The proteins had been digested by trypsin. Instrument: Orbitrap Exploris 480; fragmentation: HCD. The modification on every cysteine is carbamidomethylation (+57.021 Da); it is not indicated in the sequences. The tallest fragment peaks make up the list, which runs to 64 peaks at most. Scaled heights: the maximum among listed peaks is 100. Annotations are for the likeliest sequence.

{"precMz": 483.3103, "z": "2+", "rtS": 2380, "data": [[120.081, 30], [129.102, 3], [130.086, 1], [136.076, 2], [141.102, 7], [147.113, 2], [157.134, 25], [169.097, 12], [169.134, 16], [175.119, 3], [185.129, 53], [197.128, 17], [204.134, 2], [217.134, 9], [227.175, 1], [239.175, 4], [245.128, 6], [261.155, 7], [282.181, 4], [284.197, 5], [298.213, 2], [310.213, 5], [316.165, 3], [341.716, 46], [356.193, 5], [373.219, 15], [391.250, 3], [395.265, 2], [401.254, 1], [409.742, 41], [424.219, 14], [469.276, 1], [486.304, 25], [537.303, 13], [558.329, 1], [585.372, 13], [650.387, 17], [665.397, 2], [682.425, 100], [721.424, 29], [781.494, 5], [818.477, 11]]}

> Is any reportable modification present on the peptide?
No, none to report.

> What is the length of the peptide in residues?
9 residues long.

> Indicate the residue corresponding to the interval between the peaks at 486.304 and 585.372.
A difference of 99.068 is observed; it matches valine (V), residue mass 99.068.

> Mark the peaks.
175.119 is y1 +R, 373.219 is y3 +PT, 486.304 is y4 +L, 585.372 is y5 +V, 682.425 is y6 +P, 341.716 is y6 2+, 781.494 is y7 +V, 391.250 is y7 2+, 185.129 is b2 +AL, 284.197 is b3 +V, 356.193 is y3-NH3, 469.276 is y4-NH3, 665.397 is y6-NH3, 157.134 is a2, 169.134 is int(VP-CO), 197.128 is int(VP), 310.213 is int(LVP)

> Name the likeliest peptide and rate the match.
ALVPVLPTR
Match probability: 99%
Other possibilities: none
Likely also present: FPAIIYGGK (2+), giving 147.113 is y1, 204.134 is y2, 245.128 is b2, 261.155 is y3, 316.165 is b3, 424.219 is y4, 537.303 is y5, 650.387 is y6, 721.424 is y7, 818.477 is y8